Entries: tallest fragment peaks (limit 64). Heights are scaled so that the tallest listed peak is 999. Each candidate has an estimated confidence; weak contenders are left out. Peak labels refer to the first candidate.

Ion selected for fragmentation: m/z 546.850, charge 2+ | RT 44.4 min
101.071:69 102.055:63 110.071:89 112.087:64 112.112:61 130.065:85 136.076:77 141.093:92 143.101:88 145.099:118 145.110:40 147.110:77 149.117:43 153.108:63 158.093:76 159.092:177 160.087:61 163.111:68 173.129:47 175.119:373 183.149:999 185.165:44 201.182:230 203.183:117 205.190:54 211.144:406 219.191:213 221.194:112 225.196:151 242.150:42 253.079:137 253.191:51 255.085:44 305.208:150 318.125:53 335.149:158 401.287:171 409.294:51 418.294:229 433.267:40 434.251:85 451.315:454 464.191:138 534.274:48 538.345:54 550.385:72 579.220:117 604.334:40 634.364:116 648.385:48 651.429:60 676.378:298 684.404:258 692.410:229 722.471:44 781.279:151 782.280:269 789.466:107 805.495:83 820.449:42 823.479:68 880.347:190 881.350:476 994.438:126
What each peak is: 101.071 immonium Q; 110.071 immonium H; 112.087 immonium R-17; 158.093 y1-17; 173.129 a2; 175.119 y1; 401.287 y3; 538.345 y4; 651.429 y5; 692.410 b6; 805.495 b7
Top candidate: ISQILHIIR, probability 0.70

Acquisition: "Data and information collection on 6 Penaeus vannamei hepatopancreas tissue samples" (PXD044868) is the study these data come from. The sample derives from Penaeus vannamei. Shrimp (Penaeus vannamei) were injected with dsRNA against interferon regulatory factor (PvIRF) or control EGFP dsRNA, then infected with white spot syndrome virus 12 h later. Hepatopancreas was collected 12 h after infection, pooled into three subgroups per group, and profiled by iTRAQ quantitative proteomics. Hepatopancreas protein extraction, iTRAQ labelling of pooled subgroups (3 per group), LC-MS/MS on a Q Exactive HF. Recorded for this sample: material: hepatopancreas; treatment: white spot syndrome virus infection; time: 12 h post infection. Digestion enzyme: trypsin. The measurements were made on Q Exactive HF.